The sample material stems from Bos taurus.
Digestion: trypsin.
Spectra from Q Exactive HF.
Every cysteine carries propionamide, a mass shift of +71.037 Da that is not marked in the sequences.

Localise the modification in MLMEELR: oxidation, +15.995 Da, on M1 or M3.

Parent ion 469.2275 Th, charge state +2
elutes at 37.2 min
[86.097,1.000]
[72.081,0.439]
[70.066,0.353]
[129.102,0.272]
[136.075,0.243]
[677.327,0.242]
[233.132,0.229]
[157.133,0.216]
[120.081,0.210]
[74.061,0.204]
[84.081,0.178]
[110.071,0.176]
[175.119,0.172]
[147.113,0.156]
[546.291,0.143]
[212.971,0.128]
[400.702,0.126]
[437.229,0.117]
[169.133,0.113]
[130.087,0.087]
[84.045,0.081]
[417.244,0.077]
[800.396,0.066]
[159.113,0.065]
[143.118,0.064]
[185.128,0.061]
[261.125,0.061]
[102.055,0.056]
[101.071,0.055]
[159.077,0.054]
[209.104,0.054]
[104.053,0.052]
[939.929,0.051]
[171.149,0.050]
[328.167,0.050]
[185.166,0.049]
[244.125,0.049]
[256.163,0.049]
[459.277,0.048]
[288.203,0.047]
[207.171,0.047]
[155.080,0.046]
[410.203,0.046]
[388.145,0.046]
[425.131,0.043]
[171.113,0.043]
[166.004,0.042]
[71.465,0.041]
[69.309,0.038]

M[Oxidation]LMEELR, modified at M1. There is a fit between b2 at 261.125 and y5 at 677.327 and M1, and none between b2 at 261.125 and y5 at 677.327 and M3.

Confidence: confident
Labelled peaks: immonium E-H2O 84.05; immonium L/I 86.10; immonium E 102.06; immonium M 104.05; y1 175.12; a2 233.13; b2 261.13; y2 288.20; b3-CH4SO 328.17; y3 417.24; precursor-CH4SO++ 437.23; y4 546.29; y5 677.33